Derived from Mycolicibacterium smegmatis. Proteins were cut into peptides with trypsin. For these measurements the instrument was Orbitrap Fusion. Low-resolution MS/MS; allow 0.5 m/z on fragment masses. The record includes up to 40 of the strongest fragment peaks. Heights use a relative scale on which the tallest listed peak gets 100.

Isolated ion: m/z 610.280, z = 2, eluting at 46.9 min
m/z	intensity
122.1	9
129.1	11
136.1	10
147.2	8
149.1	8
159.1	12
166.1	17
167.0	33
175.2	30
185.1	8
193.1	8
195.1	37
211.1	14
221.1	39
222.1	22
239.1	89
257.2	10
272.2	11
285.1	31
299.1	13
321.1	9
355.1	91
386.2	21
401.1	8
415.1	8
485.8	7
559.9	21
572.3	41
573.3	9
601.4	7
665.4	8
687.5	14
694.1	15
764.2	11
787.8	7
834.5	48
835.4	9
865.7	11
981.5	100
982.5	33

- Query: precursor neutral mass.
  Taking the proton mass 1.00728 off the m/z and then multiplying by 2 gives 1218.545 Da.

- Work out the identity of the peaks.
  y1+ = 175.2 | y4+ = 572.3 | y5+ = 687.5 | y6+ = 834.5 | y7+ = 981.5 | y8++ = 559.9 | b2+ = 239.1 | b3+ = 386.2 | y2-NH3+ = 321.1 | b2-H2O+ = 221.1 | a2+ = 211.1 | p-H2O++ = 601.4 | imm Y = 136.1 | y4+ M+1 = 573.3 | y6+ M+1 = 835.4 | y7+ M+1 = 982.5

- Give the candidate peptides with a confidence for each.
  THFFDAYYR
Probability: 0.99
Not ruled out: -

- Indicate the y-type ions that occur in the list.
  y1, y4, y5, y6, y7 and y8.

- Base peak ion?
  The signal at m/z 981.5 corresponds to y7+, namely the last 7 residues (FFDAYYR), charge 1+.

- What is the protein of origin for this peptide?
  Putative S-adenosyl-L-methionine-dependent methyltransferase MSMEG_0095/MSMEI_0092 (MSMEG_0095, A0QNM2), residues 90 to 98.